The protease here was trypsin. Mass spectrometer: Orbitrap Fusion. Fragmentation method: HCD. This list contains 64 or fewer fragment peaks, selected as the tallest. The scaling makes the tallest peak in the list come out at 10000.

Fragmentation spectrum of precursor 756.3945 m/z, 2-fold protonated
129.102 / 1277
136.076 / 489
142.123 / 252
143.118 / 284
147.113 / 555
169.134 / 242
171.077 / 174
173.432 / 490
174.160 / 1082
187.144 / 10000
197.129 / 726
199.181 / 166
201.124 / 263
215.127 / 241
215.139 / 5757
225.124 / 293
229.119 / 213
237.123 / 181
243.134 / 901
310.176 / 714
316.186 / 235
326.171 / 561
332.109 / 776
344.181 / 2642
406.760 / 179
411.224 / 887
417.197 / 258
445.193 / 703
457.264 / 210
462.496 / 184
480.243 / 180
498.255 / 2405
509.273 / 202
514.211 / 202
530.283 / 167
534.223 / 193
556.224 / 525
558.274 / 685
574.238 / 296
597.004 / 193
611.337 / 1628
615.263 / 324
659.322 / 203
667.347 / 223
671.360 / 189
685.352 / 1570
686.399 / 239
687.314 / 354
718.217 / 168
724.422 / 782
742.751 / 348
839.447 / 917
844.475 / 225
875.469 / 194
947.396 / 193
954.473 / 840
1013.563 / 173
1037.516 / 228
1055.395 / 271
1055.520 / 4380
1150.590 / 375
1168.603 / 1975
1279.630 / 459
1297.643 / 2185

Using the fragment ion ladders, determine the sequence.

The 2+ precursor ion, m/z 756.3945, has neutral mass 1510.774 Da.

y fragments, read from the C-terminus, starting with one water and one proton (19.018):
y1 147.113: +128.095 = K
y2 310.176: +163.063 = Y
y3 411.224: +101.048 = T
y4 498.255: +87.031 = S
y5 611.337: +113.082 = L/I
y6 724.422: +113.085 = L/I
y7 839.447: +115.025 = D
y8 954.473: +115.026 = D
y9 1055.520: +101.047 = T
y10 1168.603: +113.083 = L/I
y11 1297.643: +129.040 = E
Subtract the last y ion from the whole peptide (MH+): 214.14 = a mass that would fit L/I + T

b series | from N-terminus | start H+ (1.007):
b2 215.139: +214.132 = a mass that would fit L/I + T
b3 344.181: +129.042 = E
b4 457.264: +113.083 = L/I

Reading, N- to C-terminus: <gap 214.132>ELTDDLLSTYK (unresolved stretches are given as masses). Leu and Ile weigh the same, so both are written L.

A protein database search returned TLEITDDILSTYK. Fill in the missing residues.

TL accounts for the 214.132 gap (calc. 214.132).
Its calculated mass is 1510.777 Da, and the precursor gives 1510.774.

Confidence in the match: 99%
Labelled peaks: y(1)-H2O 129.102 | Imm-Y 136.076 | y(1) 147.113 | a(2) 187.144 | b(2)-H2O 197.129 | int LS 201.124 | b(2) 215.139 | int LE-H2O 225.124 | int DI 229.119 | int LE 243.134 | y(2) 310.176 | a(3) 316.186 | b(3)-H2O 326.171 | int TDD 332.109 | b(3) 344.181 | y(3) 411.224 | int ITDD 445.193 | b(4) 457.264 | y(4)-H2O 480.243 | y(4) 498.255 | y(5) 611.337 | y(6) 724.422 | y(7) 839.447 | y(8) 954.473 | y(9)-H2O 1037.516 | y(9) 1055.520 | y(10)-H2O 1150.590 | y(10) 1168.603 | y(11)-H2O 1279.630 | y(11) 1297.643